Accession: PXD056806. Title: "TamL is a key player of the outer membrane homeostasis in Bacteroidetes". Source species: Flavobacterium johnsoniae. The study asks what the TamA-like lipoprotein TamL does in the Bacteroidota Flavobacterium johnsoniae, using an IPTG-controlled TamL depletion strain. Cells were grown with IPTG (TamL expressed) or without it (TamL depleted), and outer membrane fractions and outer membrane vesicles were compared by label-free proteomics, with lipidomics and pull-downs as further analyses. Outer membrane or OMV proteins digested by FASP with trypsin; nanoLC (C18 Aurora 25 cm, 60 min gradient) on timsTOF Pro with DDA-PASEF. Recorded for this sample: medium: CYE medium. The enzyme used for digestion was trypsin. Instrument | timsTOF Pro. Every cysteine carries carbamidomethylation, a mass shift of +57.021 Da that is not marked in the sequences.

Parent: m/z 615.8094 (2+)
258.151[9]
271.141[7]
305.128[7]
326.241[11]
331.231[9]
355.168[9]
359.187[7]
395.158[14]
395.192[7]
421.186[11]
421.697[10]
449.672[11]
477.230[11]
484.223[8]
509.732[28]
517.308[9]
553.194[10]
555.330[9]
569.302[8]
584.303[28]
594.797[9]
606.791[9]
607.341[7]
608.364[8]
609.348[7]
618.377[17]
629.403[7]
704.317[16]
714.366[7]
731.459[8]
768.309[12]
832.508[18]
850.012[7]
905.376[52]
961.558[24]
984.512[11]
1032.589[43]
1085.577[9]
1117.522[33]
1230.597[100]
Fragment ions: y2-NH3 305.13; b3 326.24; y8^2 509.73; precursor-H2O^2 606.79; y6-CH4SO 704.32; y6 768.31; y7 905.38; y9 1117.52
Best candidate: IVLHNNSMM(ox)R
Assignment confidence: medium
Lower-ranked matches: IVLHNNSM(ox)MR [very low]
Protein match: Multicopper oxidase, type 3 (Fjoh_3078, A5FFC4)
Residues: 595-604
Taxon: Flavobacterium johnsoniae
Precursor neutral mass: 1229.604 Da